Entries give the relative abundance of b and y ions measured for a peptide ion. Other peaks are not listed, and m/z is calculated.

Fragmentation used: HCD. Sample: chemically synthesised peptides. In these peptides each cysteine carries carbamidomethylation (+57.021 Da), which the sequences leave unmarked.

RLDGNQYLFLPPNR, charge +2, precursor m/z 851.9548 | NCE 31
385.219[100] (b(3))
1318.690[72] (y(11))
1220.642[59] (b(10))
483.267[42] (y(4))
175.119[23] (y(1))
386.215[15] (y(3))
1546.801[14] (y(13))
1107.558[12] (b(9))
743.420[10] (y(6))
1528.791[8] (b(13))
596.352[8] (y(5))
960.490[5] (b(8))
1433.717[5] (y(12))
270.192[4] (b(2))
1019.567[3] (y(8))
847.406[3] (b(7))
442.241[3] (b(4))
480.749[3] (b(8)(2+))

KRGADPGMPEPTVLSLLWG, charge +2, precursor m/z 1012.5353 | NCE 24
881.980[100] (b(17)(2+))
975.019[66] (b(18)(2+))
528.289[46] (b(5))
825.438[30] (b(16)(2+))
813.404[9] (b(8))
768.896[9] (b(15)(2+))
1496.782[7] (y(14))
725.380[7] (b(14)(2+))
262.119[5] (y(2))
1039.499[5] (b(10))
1211.667[4] (y(11))
985.572[3] (y(9))
375.203[3] (y(3))
668.838[2] (b(13)(2+))
688.403[2] (y(6))

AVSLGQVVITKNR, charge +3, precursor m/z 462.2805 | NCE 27
607.864[100] (y(11)(2+))
507.806[38] (y(9)(2+))
730.457[20] (y(6))
171.113[16] (b(2))
631.389[16] (y(5))
564.348[13] (y(10)(2+))
829.525[12] (y(7))
518.305[9] (y(4))
1014.605[7] (y(9))
258.145[5] (b(3))
657.399[3] (y(12)(2+))
479.296[3] (y(8)(2+))
415.266[2] (y(7)(2+))
417.257[2] (y(3))
365.732[2] (y(6)(2+))
289.162[2] (y(2))
316.198[1] (y(5)(2+))
175.119[1] (y(1))
371.229[1] (b(4))
957.584[1] (y(8))